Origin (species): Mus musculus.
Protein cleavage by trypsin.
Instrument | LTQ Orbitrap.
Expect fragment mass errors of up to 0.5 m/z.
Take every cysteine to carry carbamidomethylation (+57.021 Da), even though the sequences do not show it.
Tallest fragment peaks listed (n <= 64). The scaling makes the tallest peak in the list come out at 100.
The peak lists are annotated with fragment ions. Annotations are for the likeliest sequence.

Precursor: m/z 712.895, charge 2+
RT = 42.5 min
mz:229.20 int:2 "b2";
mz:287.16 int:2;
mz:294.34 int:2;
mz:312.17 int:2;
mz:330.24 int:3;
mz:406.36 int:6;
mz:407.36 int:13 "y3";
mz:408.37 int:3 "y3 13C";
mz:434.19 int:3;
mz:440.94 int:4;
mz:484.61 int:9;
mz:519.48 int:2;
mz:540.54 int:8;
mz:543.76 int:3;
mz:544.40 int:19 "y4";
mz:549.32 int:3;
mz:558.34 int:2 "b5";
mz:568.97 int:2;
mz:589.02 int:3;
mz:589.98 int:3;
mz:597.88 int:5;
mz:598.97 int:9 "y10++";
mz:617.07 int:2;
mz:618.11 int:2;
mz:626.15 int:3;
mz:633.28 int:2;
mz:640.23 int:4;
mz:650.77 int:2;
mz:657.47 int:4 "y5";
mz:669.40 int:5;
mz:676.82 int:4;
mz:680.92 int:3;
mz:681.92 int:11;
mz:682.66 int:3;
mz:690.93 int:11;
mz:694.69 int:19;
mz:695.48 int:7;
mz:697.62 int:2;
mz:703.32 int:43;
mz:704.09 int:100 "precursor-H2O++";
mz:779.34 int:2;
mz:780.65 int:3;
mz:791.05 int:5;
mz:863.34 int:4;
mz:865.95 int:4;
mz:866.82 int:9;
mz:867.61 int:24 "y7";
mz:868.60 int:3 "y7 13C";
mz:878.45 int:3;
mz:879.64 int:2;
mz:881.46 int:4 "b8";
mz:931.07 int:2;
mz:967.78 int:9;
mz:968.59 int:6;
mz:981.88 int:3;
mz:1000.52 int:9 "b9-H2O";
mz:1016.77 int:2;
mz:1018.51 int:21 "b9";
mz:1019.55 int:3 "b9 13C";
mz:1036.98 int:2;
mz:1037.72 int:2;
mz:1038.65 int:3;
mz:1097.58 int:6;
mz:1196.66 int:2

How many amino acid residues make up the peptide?
The peptide has 12 residues.

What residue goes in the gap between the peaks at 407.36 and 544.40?
That is a gap of 137.04, so it matches histidine (H) (residue mass 137.06).

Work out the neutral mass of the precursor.
The m/z less the proton mass (1.00728), all multiplied by 2, is 1423.775 Da.

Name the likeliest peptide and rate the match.
EVVETPLLHPER(+6)
Confidence in the match: firm
Other candidates: none close

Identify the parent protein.
26S proteasome regulatory subunit 7 (Psmc2, P46471), residues 189 to 200.

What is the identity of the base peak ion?
m/z: 704.09 | Ion: precursor-H2O++ | Description: the whole peptide after loss of water

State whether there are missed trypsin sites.
None present.